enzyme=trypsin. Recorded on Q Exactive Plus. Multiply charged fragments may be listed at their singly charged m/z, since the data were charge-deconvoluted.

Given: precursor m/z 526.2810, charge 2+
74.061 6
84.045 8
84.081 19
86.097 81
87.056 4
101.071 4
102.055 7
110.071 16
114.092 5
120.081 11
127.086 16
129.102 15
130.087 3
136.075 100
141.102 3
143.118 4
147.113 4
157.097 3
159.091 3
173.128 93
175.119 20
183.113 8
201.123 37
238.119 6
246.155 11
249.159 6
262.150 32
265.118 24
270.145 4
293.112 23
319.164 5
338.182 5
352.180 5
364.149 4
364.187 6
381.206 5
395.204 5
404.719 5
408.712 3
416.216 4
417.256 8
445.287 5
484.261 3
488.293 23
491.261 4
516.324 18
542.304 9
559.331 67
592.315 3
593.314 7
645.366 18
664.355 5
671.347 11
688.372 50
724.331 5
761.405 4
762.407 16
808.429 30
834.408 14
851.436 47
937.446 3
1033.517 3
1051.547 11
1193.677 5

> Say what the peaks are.
175.119 → y1
246.155 → y2
417.256 → y3
488.293 → y4
559.331 → y5
688.372 → y6
851.436 → y7
201.123 → b2
364.187 → b3
542.304 → y5-NH3
671.347 → y6-NH3
834.408 → y7-NH3
183.113 → b2-H2O
173.128 → a2
1051.547 → precursor
265.118 → internal YE-CO
293.112 → internal YE
364.149 → internal YEA
84.045 → imm E-H2O
86.097 → imm L/I
102.055 → imm E
136.075 → imm Y

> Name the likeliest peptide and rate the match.
1. SLYEAAK[Carbamyl]AR (confidence 0.90)